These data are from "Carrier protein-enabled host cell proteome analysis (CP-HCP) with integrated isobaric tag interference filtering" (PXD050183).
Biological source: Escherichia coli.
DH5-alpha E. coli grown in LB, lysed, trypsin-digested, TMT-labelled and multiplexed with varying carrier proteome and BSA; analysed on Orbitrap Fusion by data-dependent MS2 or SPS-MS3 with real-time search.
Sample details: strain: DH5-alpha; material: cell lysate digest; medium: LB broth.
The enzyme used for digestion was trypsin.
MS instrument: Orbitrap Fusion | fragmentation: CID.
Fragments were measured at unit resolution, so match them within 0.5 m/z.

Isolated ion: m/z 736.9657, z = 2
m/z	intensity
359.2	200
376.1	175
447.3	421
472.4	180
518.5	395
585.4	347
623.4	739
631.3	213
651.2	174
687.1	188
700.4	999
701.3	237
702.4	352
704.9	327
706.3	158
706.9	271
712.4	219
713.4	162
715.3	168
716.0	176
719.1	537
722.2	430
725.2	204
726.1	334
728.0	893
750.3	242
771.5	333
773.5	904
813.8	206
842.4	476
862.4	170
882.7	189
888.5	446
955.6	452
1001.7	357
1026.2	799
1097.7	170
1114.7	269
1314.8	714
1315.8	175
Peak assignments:
447.3,y2 +AK(tmt)
518.5,y3 +A
631.3,y4 +I
702.4,y5 +A
773.5,y6 +A
888.5,y7 +D
1001.7,y8 +L
1114.7,y9 +L
359.2,b1 +(tmt)-E
472.4,b2 +L
585.4,b3 +L
700.4,b4 +D
771.5,b5 +A
842.4,b6 +A
955.6,b7 +I
1097.7,b9 +AA
728.0,parent-H2O²⁺
701.3,b4 isotope
Suggested sequence: (tmt)-ELLDAAIAAK(tmt) - firm, 99%
Elemental formula: C61[13C]8H119N13[15N]2O19 | Theoretical neutral mass: 1471.9016 Da | Mass error: +10.4 ppm | Share of listed intensity explained: 53% | Bond coverage: 9 of 9 | Protein's organism: Escherichia coli | Residues the ladder does not order: none